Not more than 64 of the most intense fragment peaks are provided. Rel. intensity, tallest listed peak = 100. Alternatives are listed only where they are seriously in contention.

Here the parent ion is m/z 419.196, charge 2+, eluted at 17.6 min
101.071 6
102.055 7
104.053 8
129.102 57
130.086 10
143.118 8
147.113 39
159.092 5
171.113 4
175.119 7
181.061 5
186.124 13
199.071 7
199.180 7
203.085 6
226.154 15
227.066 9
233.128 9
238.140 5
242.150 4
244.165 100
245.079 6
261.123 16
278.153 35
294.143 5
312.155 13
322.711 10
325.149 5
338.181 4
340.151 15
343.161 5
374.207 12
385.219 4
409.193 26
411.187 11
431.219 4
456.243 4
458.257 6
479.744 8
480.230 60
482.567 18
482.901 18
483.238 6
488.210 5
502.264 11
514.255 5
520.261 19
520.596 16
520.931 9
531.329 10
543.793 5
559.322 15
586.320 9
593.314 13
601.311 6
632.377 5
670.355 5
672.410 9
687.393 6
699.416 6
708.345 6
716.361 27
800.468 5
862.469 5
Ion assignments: y1 (147.11), y2 (278.15), y3 (409.19), y4 (480.23), y5 (593.31), y6 (708.35), b2 (245.08), y1-H2O (129.10), y1-NH3 (130.09), y2-NH3 (261.12), b2-H2O (227.07), b3-H2O (340.15), b4-H2O (411.19), a1 (102.06), M immonium (104.05)
Proposed peptide: EDIAMMK
Estimated probability: 0.99
Chemical formula: C34H60N8O12S2
Matched intensity: 39%
Backbone bonds with an ion: 6 of 6
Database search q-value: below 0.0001
Order taken from the database: none
Likely interfering peptide: IGKPYIQVDPK (3+, m/z 419.91): b2 (171.11), y2 (244.17), y4 (458.26), b5 (559.32), y5 (586.32), b6 (672.41), b7 (800.47), y7 (862.47)

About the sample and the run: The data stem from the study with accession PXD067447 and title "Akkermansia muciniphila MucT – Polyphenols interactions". Material from Akkermansia muciniphila ATCC BAA-835 was analysed. Experimental condition: strain: MucT (ATCC BAA-835); material: cells; medium: basal medium; treatment: vehicle control; time: 21 h. The protein sample was treated with trypsin for digestion. Acquired on Orbitrap Exploris 480 with HCD.